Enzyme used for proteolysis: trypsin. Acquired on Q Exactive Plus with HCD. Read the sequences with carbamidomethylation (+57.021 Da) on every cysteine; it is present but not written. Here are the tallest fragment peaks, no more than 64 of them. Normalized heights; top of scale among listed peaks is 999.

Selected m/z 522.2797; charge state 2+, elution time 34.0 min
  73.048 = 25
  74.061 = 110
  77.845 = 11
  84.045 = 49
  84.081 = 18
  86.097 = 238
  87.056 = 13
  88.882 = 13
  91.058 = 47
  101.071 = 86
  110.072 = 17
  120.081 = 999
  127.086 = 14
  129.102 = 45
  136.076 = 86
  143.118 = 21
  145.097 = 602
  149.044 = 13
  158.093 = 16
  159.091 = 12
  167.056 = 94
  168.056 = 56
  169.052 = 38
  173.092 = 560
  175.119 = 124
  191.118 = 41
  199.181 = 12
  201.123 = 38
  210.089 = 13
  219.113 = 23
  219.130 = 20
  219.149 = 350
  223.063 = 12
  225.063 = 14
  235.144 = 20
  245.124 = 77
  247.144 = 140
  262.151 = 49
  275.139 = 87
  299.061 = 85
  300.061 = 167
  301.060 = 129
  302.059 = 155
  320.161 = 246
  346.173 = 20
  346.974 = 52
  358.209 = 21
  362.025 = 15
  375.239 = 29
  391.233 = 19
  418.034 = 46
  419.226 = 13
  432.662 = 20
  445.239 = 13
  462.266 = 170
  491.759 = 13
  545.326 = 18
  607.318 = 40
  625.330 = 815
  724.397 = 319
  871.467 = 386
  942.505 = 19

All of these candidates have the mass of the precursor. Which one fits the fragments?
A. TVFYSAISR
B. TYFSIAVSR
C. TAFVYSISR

The answer is TAFVYSISR, option C.

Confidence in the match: very strong
Assignments:
mz,ion
74.061,a1
86.097,immonium L/I
120.081,immonium F
136.076,immonium Y
145.097,a2
158.093,y1-NH3
173.092,b2
175.119,y1
191.118,int AF-CO
201.123,int SI
219.113,int AF
219.149,int FV-CO
245.124,y2-NH3
247.144,int FV
262.151,y2
320.161,b3
358.209,y3-NH3
375.239,y3
391.233,a4
419.226,b4
445.239,y4-NH3
462.266,y4
607.318,y5-H2O
625.330,y5
724.397,y6
871.467,y7
942.505,y8